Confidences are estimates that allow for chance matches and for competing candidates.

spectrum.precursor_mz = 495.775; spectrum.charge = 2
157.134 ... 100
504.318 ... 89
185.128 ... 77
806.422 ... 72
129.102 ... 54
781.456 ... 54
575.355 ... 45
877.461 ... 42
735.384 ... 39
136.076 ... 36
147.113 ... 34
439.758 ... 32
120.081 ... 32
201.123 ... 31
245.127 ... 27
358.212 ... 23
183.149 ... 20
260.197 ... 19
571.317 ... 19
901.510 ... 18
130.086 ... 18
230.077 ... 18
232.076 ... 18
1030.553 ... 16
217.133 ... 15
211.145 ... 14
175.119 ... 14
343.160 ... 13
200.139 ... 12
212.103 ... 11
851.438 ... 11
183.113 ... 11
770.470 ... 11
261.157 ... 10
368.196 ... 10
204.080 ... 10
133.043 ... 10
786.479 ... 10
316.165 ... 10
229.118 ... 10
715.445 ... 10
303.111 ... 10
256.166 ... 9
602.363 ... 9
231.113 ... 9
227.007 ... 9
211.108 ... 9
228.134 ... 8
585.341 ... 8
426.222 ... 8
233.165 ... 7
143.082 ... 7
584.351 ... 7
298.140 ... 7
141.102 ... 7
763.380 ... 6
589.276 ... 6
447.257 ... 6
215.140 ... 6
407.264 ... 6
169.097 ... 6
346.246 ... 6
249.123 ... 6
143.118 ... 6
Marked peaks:
- 120.081: Imm-F
- 129.102: y1-H2O
- 130.086: y1-NH3
- 133.043: Imm-C(cam)
- 141.102: internal-AP-CO
- 143.082: internal-AA
- 147.113: y1
- 157.134: a2
- 169.097: internal-AP
- 185.128: b2
- 204.080: internal-AC(cam)-CO
- 217.133: internal-PF-CO
- 232.076: internal-AC(cam)
- 233.165: internal-FL-CO
- 245.127: internal-PF
- 256.166: b3
- 260.197: y2
- 261.157: internal-FL
- 303.111: internal-AAC(cam)
- 316.165: internal-APF
- 358.212: internal-PFL
- 368.196: y6++
- 407.264: y3
- 504.318: y4
- 575.355: y5
- 735.384: y6
- 806.422: y7
- 877.461: y8
Best match: LAAC(cam)APFLK, probability 99%
PTMs: carbamidomethylation on C4
Molecular formula: C46H75N11O11S
Calculated mass: 989.5368 Da
Explained intensity: 62%
Source protein: Activity-dependent neuroprotector homeobox protein 2 (ADNP2, Q6IQ32)
Position in protein: 732-740
Species: Homo sapiens
Order taken from the database: none

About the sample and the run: Taxonomy: Homo sapiens. Protease for the digest: trypsin. The spectra come from Orbitrap Exploris 480, and fragmentation was by HCD.